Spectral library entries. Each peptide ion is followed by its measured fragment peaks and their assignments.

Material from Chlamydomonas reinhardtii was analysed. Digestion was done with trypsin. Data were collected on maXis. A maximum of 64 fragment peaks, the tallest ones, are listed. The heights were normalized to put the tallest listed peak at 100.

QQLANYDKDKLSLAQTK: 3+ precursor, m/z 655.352
mz=147.109 relInt=22 label=y1+; mz=152.056 relInt=30;
mz=176.020 relInt=24; mz=186.090 relInt=20;
mz=195.077 relInt=30; mz=200.141 relInt=21;
mz=210.027 relInt=26; mz=211.118 relInt=27;
mz=229.146 relInt=15; mz=239.111 relInt=40 label=b2-H2O+;
mz=240.100 relInt=28 label=b2-NH3+; mz=244.139 relInt=27;
mz=248.160 relInt=55 label=y2+; mz=257.121 relInt=46 label=b2+;
mz=307.175 relInt=18; mz=341.919 relInt=17;
mz=350.046 relInt=15; mz=358.211 relInt=32 label=y3-H2O+;
mz=375.131 relInt=17; mz=396.144 relInt=19;
mz=401.067 relInt=98; mz=404.958 relInt=18;
mz=407.199 relInt=19; mz=447.000 relInt=19;
mz=447.257 relInt=29 label=y4+; mz=447.984 relInt=28;
mz=471.226 relInt=15; mz=475.941 relInt=23;
mz=478.950 relInt=15; mz=480.952 relInt=19;
mz=507.215 relInt=19; mz=517.948 relInt=21;
mz=537.276 relInt=16 label=b5-H2O+; mz=538.281 relInt=24;
mz=549.729 relInt=16; mz=550.525 relInt=16;
mz=566.334 relInt=30 label=y10++; mz=573.311 relInt=15;
mz=574.342 relInt=21; mz=615.352 relInt=15 label=y11-NH3++;
mz=629.375 relInt=18; mz=639.984 relInt=18;
mz=647.369 relInt=100 label=y6+; mz=649.352 relInt=52 label=p-H2O+++;
mz=649.683 relInt=87 label=p-NH3+++; mz=650.278 relInt=18;
mz=653.348 relInt=22; mz=684.336 relInt=26;
mz=705.885 relInt=23; mz=754.006 relInt=15;
mz=760.371 relInt=18; mz=760.452 relInt=23 label=y7+;
mz=762.400 relInt=20 label=y13++; mz=776.886 relInt=15;
mz=794.894 relInt=18; mz=798.424 relInt=36;
mz=800.467 relInt=15; mz=854.471 relInt=18 label=y15++;
mz=854.953 relInt=33; mz=907.458 relInt=26;
mz=916.452 relInt=15; mz=940.478 relInt=15;
mz=1003.593 relInt=15 label=y9+; mz=2097.798 relInt=15
Estimated probability: 0.99

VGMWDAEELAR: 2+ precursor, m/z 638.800
mz=134.090 relInt=14; mz=151.036 relInt=12;
mz=157.114 relInt=16; mz=159.092 relInt=48 label=immonium W;
mz=160.083 relInt=15; mz=175.121 relInt=33 label=y1+;
mz=177.112 relInt=16; mz=178.052 relInt=21;
mz=185.127 relInt=14; mz=185.167 relInt=38;
mz=197.104 relInt=15; mz=197.129 relInt=47;
mz=198.123 relInt=17; mz=199.182 relInt=14;
mz=209.102 relInt=26; mz=215.142 relInt=54;
mz=225.125 relInt=16; mz=230.109 relInt=14;
mz=231.124 relInt=15; mz=231.147 relInt=12;
mz=242.145 relInt=12; mz=244.090 relInt=12;
mz=249.157 relInt=19; mz=252.133 relInt=15;
mz=257.128 relInt=14; mz=284.123 relInt=13;
mz=285.087 relInt=15; mz=290.133 relInt=30;
mz=291.166 relInt=24; mz=302.108 relInt=25;
mz=305.183 relInt=19; mz=318.130 relInt=25;
mz=327.220 relInt=19; mz=352.184 relInt=18;
mz=353.181 relInt=16; mz=359.247 relInt=17;
mz=390.722 relInt=18; mz=415.175 relInt=12;
mz=436.211 relInt=20; mz=487.218 relInt=13;
mz=488.252 relInt=18; mz=488.283 relInt=23 label=y4+;
mz=492.219 relInt=14; mz=521.256 relInt=18;
mz=526.254 relInt=14; mz=545.772 relInt=21;
mz=553.292 relInt=16; mz=578.287 relInt=21;
mz=617.319 relInt=25 label=y5+; mz=620.331 relInt=20;
mz=688.361 relInt=91 label=y6+; mz=688.414 relInt=17;
mz=712.367 relInt=14; mz=712.868 relInt=24;
mz=726.408 relInt=17; mz=735.453 relInt=13;
mz=749.431 relInt=13; mz=769.440 relInt=18;
mz=771.410 relInt=12; mz=780.430 relInt=25;
mz=803.387 relInt=100 label=y7+; mz=828.429 relInt=19;
mz=989.459 relInt=43 label=y8+; mz=1179.530 relInt=12
Estimated probability: 0.99

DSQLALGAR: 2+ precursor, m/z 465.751
mz=46.576 relInt=9; mz=59.992 relInt=9;
mz=91.942 relInt=9; mz=107.531 relInt=9;
mz=115.932 relInt=9; mz=127.052 relInt=10;
mz=136.075 relInt=13; mz=138.136 relInt=9;
mz=139.586 relInt=10; mz=152.059 relInt=20;
mz=175.076 relInt=9; mz=175.120 relInt=23 label=y1+;
mz=186.164 relInt=10; mz=210.025 relInt=15;
mz=212.027 relInt=17; mz=212.041 relInt=10;
mz=220.050 relInt=14; mz=224.137 relInt=9;
mz=225.124 relInt=14; mz=226.046 relInt=13;
mz=226.155 relInt=9; mz=238.053 relInt=14;
mz=242.124 relInt=9; mz=242.151 relInt=14 label=internal ALG;
mz=249.158 relInt=9; mz=255.497 relInt=9;
mz=258.691 relInt=9; mz=266.153 relInt=11;
mz=285.200 relInt=9; mz=296.172 relInt=10;
mz=301.656 relInt=9; mz=303.178 relInt=26 label=y3+;
mz=313.184 relInt=10; mz=317.619 relInt=10;
mz=331.127 relInt=37 label=b3+; mz=332.316 relInt=14;
mz=339.170 relInt=9; mz=341.018 relInt=11;
mz=354.973 relInt=10; mz=355.720 relInt=20;
mz=359.026 relInt=21; mz=361.028 relInt=13;
mz=390.152 relInt=9; mz=399.232 relInt=14 label=y4-NH3+;
mz=416.260 relInt=55 label=y4+; mz=454.501 relInt=9;
mz=470.224 relInt=11; mz=473.369 relInt=9;
mz=487.300 relInt=100 label=y5+; mz=487.339 relInt=13;
mz=488.291 relInt=22; mz=488.320 relInt=19;
mz=505.253 relInt=10; mz=541.800 relInt=9;
mz=600.387 relInt=89 label=y6+; mz=601.299 relInt=36;
mz=652.406 relInt=15; mz=711.416 relInt=13 label=y7-NH3+;
mz=711.536 relInt=14; mz=714.388 relInt=19;
mz=715.379 relInt=10; mz=720.372 relInt=11;
mz=728.440 relInt=22 label=y7+; mz=2139.542 relInt=10
Estimated probability: 0.99

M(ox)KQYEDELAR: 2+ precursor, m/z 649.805
mz=65.621 relInt=19; mz=78.761 relInt=21;
mz=84.357 relInt=18; mz=87.231 relInt=18;
mz=88.038 relInt=19 label=immonium D; mz=94.202 relInt=20;
mz=100.002 relInt=17; mz=118.348 relInt=18;
mz=125.412 relInt=22; mz=129.103 relInt=28;
mz=147.905 relInt=17; mz=152.056 relInt=83;
mz=158.090 relInt=22 label=y1-NH3+; mz=166.068 relInt=18;
mz=175.136 relInt=27; mz=176.021 relInt=18;
mz=184.108 relInt=22; mz=187.096 relInt=18;
mz=195.113 relInt=26; mz=210.026 relInt=62;
mz=212.142 relInt=41; mz=216.097 relInt=31;
mz=227.122 relInt=23; mz=235.095 relInt=25;
mz=243.942 relInt=19; mz=254.098 relInt=17;
mz=257.087 relInt=18; mz=274.092 relInt=19;
mz=276.138 relInt=42 label=b2+; mz=282.104 relInt=18;
mz=285.150 relInt=17; mz=297.926 relInt=18;
mz=309.421 relInt=17; mz=316.066 relInt=21;
mz=323.232 relInt=18; mz=339.125 relInt=29;
mz=339.937 relInt=18; mz=340.197 relInt=34 label=b3-CH4SO+;
mz=341.192 relInt=29; mz=342.217 relInt=20 label=y3-NH3+;
mz=414.682 relInt=19; mz=420.969 relInt=18;
mz=429.219 relInt=18; mz=488.277 relInt=49 label=y4+;
mz=510.066 relInt=18; mz=543.265 relInt=18;
mz=558.243 relInt=19; mz=560.344 relInt=20;
mz=588.309 relInt=19; mz=601.281 relInt=18;
mz=603.306 relInt=75 label=y5+; mz=618.296 relInt=29;
mz=696.832 relInt=18; mz=722.907 relInt=18;
mz=723.322 relInt=36; mz=732.339 relInt=29 label=y6+;
mz=779.358 relInt=23; mz=885.978 relInt=19;
mz=895.432 relInt=100 label=y7+; mz=896.412 relInt=30;
mz=1006.440 relInt=23 label=y8-NH3+; mz=1007.456 relInt=32;
mz=1023.466 relInt=40 label=y8+; mz=1372.964 relInt=22
Estimated probability: 0.99